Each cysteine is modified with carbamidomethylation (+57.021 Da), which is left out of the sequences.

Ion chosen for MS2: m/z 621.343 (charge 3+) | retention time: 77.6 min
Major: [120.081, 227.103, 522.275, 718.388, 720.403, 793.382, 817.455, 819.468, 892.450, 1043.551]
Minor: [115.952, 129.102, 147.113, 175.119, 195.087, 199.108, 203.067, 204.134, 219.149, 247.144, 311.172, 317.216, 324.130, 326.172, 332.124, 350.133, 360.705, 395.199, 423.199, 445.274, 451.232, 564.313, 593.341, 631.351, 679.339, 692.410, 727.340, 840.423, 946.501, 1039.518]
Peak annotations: 147.113 y1, 204.134 y2, 317.216 y3, 445.274 y4, 631.351 y5, 718.388 y6, 817.455 y7, 946.501 y8, 1043.551 y9, 195.087 b2, 324.130 b3, 423.199 b4, 311.172 b6 2+, 720.403 b7, 360.705 b7 2+, 819.468 b8, 129.102 y1-H2O, 692.410 a7, 199.108 int(PE-CO), 227.103 int(PE), 326.172 int(VPE), 727.340 int(PEVSWQ)
Sequence: GHEVVVVVPEVSWQLGK, probability 0.99
Formula: C86H136N22O24 | Theoretical neutral mass: 1861.0098 Da | Explained intensity: 56% | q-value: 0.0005 | Residues whose order the peaks leave open: G1-H2

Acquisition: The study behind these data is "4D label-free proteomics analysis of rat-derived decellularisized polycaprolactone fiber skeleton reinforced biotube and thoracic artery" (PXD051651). The analysed material came from Rattus norvegicus. Decellularized scaffolds trypsin-digested; peptides separated on EASY-nLC 1000 nano-UHPLC, NSI ionization, analysed label-free (4D) on Orbitrap Exploris 480. Proteins were cut into peptides with trypsin. Ion dissociation was performed by HCD.